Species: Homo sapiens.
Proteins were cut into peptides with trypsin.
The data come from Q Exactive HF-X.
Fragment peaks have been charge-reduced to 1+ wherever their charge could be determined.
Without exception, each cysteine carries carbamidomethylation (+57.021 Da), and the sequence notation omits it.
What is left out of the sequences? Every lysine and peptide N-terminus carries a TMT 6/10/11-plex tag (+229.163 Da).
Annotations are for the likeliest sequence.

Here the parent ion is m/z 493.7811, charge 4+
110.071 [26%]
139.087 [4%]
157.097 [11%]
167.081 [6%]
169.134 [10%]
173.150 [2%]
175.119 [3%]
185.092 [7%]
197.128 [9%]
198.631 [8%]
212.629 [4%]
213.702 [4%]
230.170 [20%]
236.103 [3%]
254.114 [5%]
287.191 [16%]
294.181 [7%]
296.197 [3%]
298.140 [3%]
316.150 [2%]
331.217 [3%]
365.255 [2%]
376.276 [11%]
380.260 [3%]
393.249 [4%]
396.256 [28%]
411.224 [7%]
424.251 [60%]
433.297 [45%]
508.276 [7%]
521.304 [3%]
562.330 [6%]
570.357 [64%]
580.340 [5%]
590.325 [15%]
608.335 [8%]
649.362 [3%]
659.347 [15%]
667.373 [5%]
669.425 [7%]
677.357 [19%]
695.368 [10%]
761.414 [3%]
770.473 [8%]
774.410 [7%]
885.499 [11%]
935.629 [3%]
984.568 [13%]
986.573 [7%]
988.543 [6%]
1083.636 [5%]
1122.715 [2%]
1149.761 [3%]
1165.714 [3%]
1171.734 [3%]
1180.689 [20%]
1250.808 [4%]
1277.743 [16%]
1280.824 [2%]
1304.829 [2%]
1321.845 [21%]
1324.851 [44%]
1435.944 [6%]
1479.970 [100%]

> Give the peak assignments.
- y1, 376.276
- y2, 433.297
- y3, 570.357
- y4, 669.425
- y5, 770.473
- y6, 885.499
- y7, 984.568
- y8, 1083.636
- y9, 1180.689
- y10, 1277.743
- b1, 287.191
- b2, 424.251
- b2²⁺, 212.629
- b3, 521.304
- b4, 608.335
- b5, 695.368
- b8, 988.543
- b4-H2O, 590.325
- b5-H2O, 677.357
- b6-H2O, 774.410
- a2, 396.256
- a4, 580.340
- a5, 667.373
- internal PS-CO, 157.097
- internal PS-H2O, 167.081
- internal PV-CO, 169.134
- internal PS, 185.092
- internal PV, 197.128
- internal PPV, 294.181
- internal PVV, 296.197
- internal VDT-H2O, 298.140
- internal VDT, 316.150
- internal PPVV, 393.249
- internal PVVD, 411.224
- internal PPVVD, 508.276
- H immonium, 110.071
- intact tag, 230.170

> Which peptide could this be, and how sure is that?
* GHPSSPPVVDTVHGK (99%)

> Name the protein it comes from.
Liver carboxylesterase 1 (CES1, P23141), residues 18 to 32.